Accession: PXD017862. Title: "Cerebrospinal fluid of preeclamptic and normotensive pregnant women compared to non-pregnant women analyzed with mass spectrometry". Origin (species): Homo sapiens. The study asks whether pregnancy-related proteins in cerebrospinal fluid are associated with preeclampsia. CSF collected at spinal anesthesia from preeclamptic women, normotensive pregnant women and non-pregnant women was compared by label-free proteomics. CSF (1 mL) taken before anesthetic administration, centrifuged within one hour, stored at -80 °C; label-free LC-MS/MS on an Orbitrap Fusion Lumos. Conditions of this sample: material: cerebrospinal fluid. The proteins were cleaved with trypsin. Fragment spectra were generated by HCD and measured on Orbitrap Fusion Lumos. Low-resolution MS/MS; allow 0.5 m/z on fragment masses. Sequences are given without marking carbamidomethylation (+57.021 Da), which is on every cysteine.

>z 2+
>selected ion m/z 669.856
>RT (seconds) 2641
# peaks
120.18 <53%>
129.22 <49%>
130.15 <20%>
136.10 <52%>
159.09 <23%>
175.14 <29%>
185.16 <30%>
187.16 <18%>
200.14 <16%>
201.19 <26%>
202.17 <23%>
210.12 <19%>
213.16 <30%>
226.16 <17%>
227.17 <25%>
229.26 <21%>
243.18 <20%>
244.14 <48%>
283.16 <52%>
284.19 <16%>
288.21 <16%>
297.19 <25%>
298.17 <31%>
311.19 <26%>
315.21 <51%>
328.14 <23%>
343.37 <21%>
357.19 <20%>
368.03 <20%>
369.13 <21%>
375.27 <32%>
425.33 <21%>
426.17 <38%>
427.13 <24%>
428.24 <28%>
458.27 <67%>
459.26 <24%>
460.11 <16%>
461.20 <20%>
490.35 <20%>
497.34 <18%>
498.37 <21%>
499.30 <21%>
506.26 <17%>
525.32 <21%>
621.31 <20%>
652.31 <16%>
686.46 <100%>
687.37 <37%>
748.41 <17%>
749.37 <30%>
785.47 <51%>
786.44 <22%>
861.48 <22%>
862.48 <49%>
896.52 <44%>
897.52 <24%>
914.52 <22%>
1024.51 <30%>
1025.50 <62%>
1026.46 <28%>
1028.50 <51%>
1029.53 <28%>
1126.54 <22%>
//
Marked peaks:
- immonium Y, 136.10
- y1, 175.14
- a2, 283.16
- y2, 288.21
- b2, 311.19
- b3, 425.33
- y4, 498.37
- y6, 686.46
- y6 iso1, 687.37
- y7, 785.47
- y7 iso1, 786.44
- y8, 914.52
- y9, 1028.50
- y9 iso1, 1029.53
Putative IDs:
* FYNQ[Deamidated]VSTPLLR | leaning
* FYN[Deamidated]QVSTPLLR | doubtful
Protein's organism: Homo sapiens; Neutral mass: 1337.697 Da